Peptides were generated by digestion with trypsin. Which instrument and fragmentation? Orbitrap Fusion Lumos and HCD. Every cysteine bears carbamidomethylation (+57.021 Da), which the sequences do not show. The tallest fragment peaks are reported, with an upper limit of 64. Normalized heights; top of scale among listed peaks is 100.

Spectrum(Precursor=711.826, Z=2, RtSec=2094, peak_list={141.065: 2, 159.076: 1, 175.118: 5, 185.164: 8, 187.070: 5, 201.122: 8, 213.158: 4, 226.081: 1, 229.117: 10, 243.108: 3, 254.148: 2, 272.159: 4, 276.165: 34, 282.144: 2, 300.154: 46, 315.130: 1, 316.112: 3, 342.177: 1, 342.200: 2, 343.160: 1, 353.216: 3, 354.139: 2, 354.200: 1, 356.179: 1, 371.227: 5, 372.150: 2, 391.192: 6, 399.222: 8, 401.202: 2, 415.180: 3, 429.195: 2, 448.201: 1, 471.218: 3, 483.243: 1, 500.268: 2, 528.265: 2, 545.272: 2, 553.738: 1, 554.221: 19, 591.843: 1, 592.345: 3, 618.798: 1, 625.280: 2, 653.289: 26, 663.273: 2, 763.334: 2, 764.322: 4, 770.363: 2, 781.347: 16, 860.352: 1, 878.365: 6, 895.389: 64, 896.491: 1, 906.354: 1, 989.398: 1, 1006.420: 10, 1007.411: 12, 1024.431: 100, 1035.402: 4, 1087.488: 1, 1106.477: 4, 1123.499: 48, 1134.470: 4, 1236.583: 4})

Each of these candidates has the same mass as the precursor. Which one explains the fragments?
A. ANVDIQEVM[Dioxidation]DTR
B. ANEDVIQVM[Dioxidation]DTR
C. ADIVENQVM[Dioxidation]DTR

Best fit: C
Series b and y, matched ions: 6 for A, 8 for B and 17 for C.

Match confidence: highly likely, 90%
Annotated peaks: 159.08 [a2], 175.12 [y1], 185.16 [internal-IV-CO], 187.07 [b2], 201.12 [internal-DI-CO], 213.16 [internal-IV], 229.12 [internal-DI], 243.11 [internal-NQ], 272.16 [a3], 276.17 [y2], 282.14 [b3-H2O], 300.15 [b3], 342.18 [internal-NQV], 342.20 [internal-IVE], 343.16 [internal-VEN], 354.14 [internal-ENQ-H2O], 371.23 [a4], 372.15 [internal-ENQ], 391.19 [y3], 399.22 [b4], 448.20 [y7 2+], 471.22 [internal-VENQ], 500.27 [a5], 528.27 [b5], 553.74 [y9-NH3 2+], 554.22 [y4], 618.80 [y10 2+], 625.28 [b6-NH3], 653.29 [y5], 763.33 [y6-H2O], 764.32 [y6-NH3], 770.36 [b7], 781.35 [y6], 878.37 [y7-NH3], 895.39 [y7], 1006.42 [y8-H2O], 1007.41 [y8-NH3], 1024.43 [y8], 1106.48 [y9-NH3], 1123.50 [y9], 1236.58 [y10]